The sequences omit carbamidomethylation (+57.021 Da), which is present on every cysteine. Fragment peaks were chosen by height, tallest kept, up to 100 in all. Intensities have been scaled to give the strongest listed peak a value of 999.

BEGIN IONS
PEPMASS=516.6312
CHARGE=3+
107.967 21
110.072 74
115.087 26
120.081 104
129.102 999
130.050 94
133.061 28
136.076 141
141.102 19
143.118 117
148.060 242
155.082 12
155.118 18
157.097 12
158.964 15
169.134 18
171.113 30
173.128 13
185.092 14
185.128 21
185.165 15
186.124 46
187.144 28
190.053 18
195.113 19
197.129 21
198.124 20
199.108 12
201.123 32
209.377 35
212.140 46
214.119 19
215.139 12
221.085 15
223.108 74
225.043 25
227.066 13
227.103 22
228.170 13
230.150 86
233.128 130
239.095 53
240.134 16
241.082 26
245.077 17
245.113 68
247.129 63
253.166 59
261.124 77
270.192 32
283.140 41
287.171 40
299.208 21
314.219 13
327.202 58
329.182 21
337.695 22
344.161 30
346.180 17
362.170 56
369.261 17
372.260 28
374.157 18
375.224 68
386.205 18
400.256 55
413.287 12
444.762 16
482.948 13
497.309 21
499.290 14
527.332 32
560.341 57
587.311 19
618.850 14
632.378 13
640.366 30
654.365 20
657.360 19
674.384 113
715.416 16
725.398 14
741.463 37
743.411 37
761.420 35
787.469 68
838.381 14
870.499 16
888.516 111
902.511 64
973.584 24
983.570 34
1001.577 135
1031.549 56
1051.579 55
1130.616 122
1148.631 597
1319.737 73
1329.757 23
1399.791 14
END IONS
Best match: TKGIPYTLNGKKVE 99%
Elemental formula: C70H118N18O21
Monoisotopic mass: 1546.8719 Da
Precursor mass error: -0.1 ppm
Intensity explained: 42%
Bonds covered: 12 of 13
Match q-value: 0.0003
Species: Homo sapiens
Neutral mass: 1546.872 Da
Residues the ladder does not order: G10-K11
Ions assigned: 130.050 -> y1-H2O, 136.076 -> Imm-Y, 148.060 -> y1, 212.140 -> b2-H2O, 230.150 -> b2, 247.129 -> y2, 287.171 -> b3, 299.208 -> internal-KGI, 314.219 -> internal-GKK, 329.182 -> y6-NH3^2+, 337.695 -> y6^2+, 344.161 -> internal-PYT-H2O, 362.170 -> internal-PYT, 372.260 -> a4, 375.224 -> y3, 386.205 -> internal-TLNG, 400.256 -> b4, 413.287 -> internal-GKKV, 444.762 -> y8^2+, 482.948 -> y13^3+, 497.309 -> b5, 560.341 -> y5, 657.360 -> y6-NH3, 674.384 -> y6, 743.411 -> b7-H2O, 761.420 -> b7, 787.469 -> y7, 870.499 -> y8-H2O, 888.516 -> y8, 1051.579 -> y9, 1130.616 -> y10-H2O, 1148.631 -> y10

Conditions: The analysed material came from Homo sapiens. Sample details: strain: HEK 293T cells (expression host); material: purified recombinant Sgk3 protein; extract: GluC digest. The digesting enzyme was Glu-C. These spectra were measured on Q Exactive. The peak lists were processed by MaxQuant, which moves fragments of known charge to their 1+ m/z.